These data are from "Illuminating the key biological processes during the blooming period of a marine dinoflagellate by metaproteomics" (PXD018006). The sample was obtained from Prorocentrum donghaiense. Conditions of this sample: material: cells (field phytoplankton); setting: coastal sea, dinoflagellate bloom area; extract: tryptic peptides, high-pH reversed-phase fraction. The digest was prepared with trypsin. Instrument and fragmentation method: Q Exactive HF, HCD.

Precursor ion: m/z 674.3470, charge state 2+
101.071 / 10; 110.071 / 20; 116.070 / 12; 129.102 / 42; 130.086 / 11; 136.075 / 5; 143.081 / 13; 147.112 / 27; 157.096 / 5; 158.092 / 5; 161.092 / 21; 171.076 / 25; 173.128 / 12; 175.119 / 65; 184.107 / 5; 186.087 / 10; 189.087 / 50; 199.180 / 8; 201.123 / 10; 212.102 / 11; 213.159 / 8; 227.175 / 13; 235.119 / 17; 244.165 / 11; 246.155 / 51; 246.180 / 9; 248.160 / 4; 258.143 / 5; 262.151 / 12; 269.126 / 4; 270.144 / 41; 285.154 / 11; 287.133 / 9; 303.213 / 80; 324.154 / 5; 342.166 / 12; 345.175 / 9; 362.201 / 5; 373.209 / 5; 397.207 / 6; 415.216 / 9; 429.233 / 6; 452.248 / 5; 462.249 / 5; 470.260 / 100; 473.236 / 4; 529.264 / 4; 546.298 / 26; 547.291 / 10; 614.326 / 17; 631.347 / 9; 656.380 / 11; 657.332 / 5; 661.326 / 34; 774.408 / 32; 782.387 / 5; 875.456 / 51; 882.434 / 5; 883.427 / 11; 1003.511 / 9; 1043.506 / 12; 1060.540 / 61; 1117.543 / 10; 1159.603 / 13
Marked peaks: 175.119 (y1); 303.213 (y2); 546.298 (y4); 661.326 (y5); 774.408 (y6); 875.456 (y7); 1003.511 (y8); 1060.540 (y9); 1159.603 (y10); 189.087 (b2); 345.175 (b4); 473.236 (b5); 158.092 (y1-NH3); 1043.506 (y9-NH3); 171.076 (b2-H2O); 270.144 (b3-H2O); 161.092 (a2); 129.102 (internal VG-CO); 157.096 (internal VG); 173.128 (internal TV-CO); 186.087 (internal GQ); 201.123 (internal TV); 258.143 (internal TVG); 269.126 (internal GQT-H2O); 285.154 (internal VGQ); 287.133 (internal GQT); 101.071 (imm Q)
Peptide: STVGQTIDQDKR (prob. 99%)
Modified residues: none
Elemental formula: C54H94N18O22
Precursor mass error: +0.3 ppm
Intensity explained: 57%
Precursor neutral mass: 1346.679 Da
Order not fixed by the main ion series: S1-T2, Q9-D10